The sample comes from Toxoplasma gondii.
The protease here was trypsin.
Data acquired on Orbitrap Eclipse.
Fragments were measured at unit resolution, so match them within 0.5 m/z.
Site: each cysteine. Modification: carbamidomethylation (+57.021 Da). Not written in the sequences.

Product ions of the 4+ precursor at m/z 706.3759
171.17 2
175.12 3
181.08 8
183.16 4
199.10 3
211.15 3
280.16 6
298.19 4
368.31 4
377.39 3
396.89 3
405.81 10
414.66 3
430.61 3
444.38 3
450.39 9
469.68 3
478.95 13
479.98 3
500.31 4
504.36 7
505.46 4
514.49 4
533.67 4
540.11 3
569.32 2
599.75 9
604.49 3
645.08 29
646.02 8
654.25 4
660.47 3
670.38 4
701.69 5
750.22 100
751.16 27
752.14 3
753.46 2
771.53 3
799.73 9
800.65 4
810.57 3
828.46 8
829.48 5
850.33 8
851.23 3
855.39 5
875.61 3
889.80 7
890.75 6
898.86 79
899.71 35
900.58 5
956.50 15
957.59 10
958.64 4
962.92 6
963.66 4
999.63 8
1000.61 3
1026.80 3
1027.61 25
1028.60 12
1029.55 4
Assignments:
175.12  y1
444.38  y3
645.08  y11^2
750.22  y13^2
799.73  y14^2
898.86  y16^2
599.75  y16^3
1026.80  y20^2
569.32  b5
670.38  b6
771.53  b7
828.46  b8
450.39  b9^2
956.50  b10
478.95  b10^2
1027.61  b11
753.46  b7-H2O
405.81  b8-H2O^2
829.48  b8 iso1
957.59  b10 iso1
1028.60  b11 iso1
First choice: RPDAETTGAGAPTVPLPLSPTSFDLRR (prob. 99%)
Mods: none; Formula: C123H200N36O40; Mass error: +0.8 ppm; Intensity explained: 60%; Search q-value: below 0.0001; Protein match: NLI interacting factor family phosphatase (TGME49_202550, S8F348); Measured neutral mass: 2821.474 Da; Order not shown by the fragments: R1-E5, P12-T13, P15-L16, P17-D24, L25-R26